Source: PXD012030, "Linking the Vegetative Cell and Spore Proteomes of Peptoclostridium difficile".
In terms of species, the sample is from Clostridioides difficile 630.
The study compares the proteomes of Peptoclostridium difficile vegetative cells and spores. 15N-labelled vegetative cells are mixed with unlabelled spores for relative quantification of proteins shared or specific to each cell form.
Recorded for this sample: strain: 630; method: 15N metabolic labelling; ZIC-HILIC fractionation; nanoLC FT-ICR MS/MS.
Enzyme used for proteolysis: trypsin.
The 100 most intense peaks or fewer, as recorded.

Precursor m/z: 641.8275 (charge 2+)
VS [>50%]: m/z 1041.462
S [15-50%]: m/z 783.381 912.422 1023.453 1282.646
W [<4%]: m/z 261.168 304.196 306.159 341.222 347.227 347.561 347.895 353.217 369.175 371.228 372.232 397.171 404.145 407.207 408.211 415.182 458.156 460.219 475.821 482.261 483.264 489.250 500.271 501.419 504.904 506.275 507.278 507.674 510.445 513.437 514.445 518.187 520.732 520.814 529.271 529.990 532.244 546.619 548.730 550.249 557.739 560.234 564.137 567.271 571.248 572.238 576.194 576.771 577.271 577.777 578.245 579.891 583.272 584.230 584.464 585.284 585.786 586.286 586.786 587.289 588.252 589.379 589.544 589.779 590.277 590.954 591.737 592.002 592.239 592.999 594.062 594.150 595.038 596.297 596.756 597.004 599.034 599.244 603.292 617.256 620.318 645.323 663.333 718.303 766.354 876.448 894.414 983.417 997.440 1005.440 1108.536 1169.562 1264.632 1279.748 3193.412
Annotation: 306.159 = y2; 353.217 = b3-H2O; 371.228 = b3; 372.232 = b3 isotope; 407.207 = y3; 408.211 = y3 isotope; 482.261 = b4-H2O; 483.264 = b4-H2O isotope; 489.250 = b8++; 500.271 = b4; 506.275 = y4; 507.278 = y4 isotope; 550.249 = int KEEY; 576.771 = y9-NH3++; 577.271 = y9-NH3++ isotope; 577.777 = y9-NH3++ 2nd isotope; 585.284 = y9++; 585.786 = y9++ isotope; 586.286 = y9++ 2nd isotope; 586.786 = y9++ 3rd isotope; 603.292 = y5-NH3; 620.318 = y5; 645.323 = b5-H2O; 663.333 = b5; 766.354 = y6-NH3; 783.381 = y6; 876.448 = b7; 894.414 = y7-H2O; 912.422 = y7; 1023.453 = y8-H2O; 1041.462 = y8; 1108.536 = b9; 1169.562 = y9; 1282.646 = prec
Shortlist:
  IKEEYNVTMR	0.99
Monoisotopic mass: 1281.6387 Da
Precursor error: +1.3 ppm
Explained intensity: 94%
Bonds covered: 9 of 9
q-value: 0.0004
From protein: NAD-specific glutamate dehydrogenase (gluD, P27346)
Taxon: Clostridioides difficile
Precursor neutral mass: 1281.640 Da